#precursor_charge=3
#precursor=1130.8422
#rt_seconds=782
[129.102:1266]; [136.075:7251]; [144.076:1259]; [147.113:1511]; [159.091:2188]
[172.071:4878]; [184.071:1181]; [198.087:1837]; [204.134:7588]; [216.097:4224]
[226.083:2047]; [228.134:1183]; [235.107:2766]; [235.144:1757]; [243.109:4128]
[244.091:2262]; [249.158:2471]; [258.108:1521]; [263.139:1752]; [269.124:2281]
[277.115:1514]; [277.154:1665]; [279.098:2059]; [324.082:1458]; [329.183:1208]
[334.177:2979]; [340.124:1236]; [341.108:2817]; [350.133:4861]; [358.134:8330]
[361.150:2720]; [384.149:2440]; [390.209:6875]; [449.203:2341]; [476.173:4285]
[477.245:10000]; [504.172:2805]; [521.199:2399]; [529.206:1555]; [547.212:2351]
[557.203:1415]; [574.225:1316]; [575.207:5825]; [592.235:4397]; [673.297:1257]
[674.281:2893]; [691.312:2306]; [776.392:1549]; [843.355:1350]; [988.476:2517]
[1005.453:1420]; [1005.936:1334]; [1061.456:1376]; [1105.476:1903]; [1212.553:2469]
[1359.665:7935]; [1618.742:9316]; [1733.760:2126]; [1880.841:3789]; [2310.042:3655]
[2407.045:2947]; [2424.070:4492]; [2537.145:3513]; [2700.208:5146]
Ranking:
1. NGADYAVYINTAQEFDGSDSGARPDEAVSWGK (very high, 99%)
Precursor error: -0.7 ppm
Matched intensity: 85%
Bond coverage: 20 of 31
Residues whose order the peaks leave open: N1-G2, T11-Q13, G17-D19, S20-R23, P24-D25, E26-V28
Peak labels: 129.10: y1-H2O | 136.08: imm(Y) | 144.08: a2 | 147.11: y1 | 159.09: imm(W) | 172.07: b2 | 198.09: internal-NT-H2O | 204.13: y2 | 216.10: internal-NT | 226.08: b3-NH3 | 228.13: internal-IN | 235.11: internal-YA | 235.14: internal-VY-CO | 243.11: b3 | 244.09: internal-GAD | 249.16: internal-YI-CO | 258.11: internal-QE | 263.14: internal-VY | 277.15: internal-YI | 279.10: internal-DY | 329.18: internal-INT | 334.18: internal-YAV | 340.12: b4-H2O | 341.11: b4-NH3 | 350.13: internal-ADY | 358.13: b4 | 390.21: y3 | 449.20: internal-DYAV | 477.25: y4 | 504.17: b5-NH3 | 521.20: b5 | 574.23: b6-H2O | 575.21: b6-NH3 | 592.24: b6 | 673.30: b7-H2O | 674.28: b7-NH3 | 691.31: b7 | 776.39: y7 | 988.48: y9 | 1005.45: y19^2 | 1359.67: y13 | 1618.74: y16 | 1733.76: y17 | 1880.84: y18 | 2310.04: y22 | 2407.05: y23-NH3 | 2424.07: y23 | 2537.15: y24 | 2700.21: y25

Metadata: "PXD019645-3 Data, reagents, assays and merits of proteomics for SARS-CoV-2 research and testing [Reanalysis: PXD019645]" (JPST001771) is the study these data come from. Experimental condition: material: cells. Enzyme used for proteolysis: trypsin. MS instrument: Orbitrap Fusion Lumos.